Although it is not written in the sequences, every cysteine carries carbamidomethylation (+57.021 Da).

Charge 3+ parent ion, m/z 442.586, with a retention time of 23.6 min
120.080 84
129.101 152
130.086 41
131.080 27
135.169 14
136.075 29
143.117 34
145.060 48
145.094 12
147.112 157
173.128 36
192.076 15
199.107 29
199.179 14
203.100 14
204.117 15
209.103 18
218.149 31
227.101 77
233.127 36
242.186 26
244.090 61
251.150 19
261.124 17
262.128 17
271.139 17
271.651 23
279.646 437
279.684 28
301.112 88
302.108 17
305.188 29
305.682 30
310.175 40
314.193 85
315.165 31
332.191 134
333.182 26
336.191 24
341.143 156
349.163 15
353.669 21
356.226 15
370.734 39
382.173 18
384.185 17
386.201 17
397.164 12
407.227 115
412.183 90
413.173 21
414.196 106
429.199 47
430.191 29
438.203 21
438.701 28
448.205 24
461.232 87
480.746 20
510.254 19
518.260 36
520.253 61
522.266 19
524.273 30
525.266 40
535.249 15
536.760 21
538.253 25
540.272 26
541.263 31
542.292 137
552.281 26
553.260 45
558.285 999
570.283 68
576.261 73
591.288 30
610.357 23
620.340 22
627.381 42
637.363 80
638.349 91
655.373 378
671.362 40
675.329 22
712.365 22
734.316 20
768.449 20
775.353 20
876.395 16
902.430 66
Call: LKNEGLIPENAK [99%]
Formula: C58H100N16O19 | Matched intensity: 67% | Backbone bonds with an ion: 9 of 11 | Organism: Caenorhabditis elegans | Precursor neutral mass: 1324.736 Da | Order taken from the database: L1-K2, E4-G5
Matched peaks:
m/z 129.10: y1-H2O+
m/z 130.09: y1-NH3+
m/z 147.11: y1+
m/z 199.11: internal PE-CO
m/z 218.15: y2+
m/z 227.10: internal PE
m/z 242.19: b2+
m/z 244.09: internal NE
m/z 271.65: b5++
m/z 279.65: y5++
m/z 301.11: internal NEG
m/z 315.17: y3-NH3+
m/z 332.19: y3+
m/z 336.19: y6++
m/z 341.14: internal PEN
m/z 356.23: b3+
m/z 412.18: internal PENA
m/z 414.20: internal NEGL
m/z 461.23: y4+
m/z 524.27: b5-H2O+
m/z 525.27: b5-NH3+
m/z 540.27: y5-H2O+
m/z 541.26: y5-NH3+
m/z 542.29: b5+
m/z 558.29: y5+
m/z 627.38: a6+
m/z 637.36: b6-H2O+
m/z 638.35: b6-NH3+
m/z 655.37: b6+
m/z 671.36: y6+
m/z 768.45: b7+

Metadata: The biological material was derived from Caenorhabditis elegans. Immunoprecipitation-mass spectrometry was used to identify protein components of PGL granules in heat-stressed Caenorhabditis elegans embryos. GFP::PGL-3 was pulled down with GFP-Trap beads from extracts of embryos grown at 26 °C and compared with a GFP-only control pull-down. For digestion, trypsin was used. Run on Orbitrap Exploris 480, fragmented with HCD.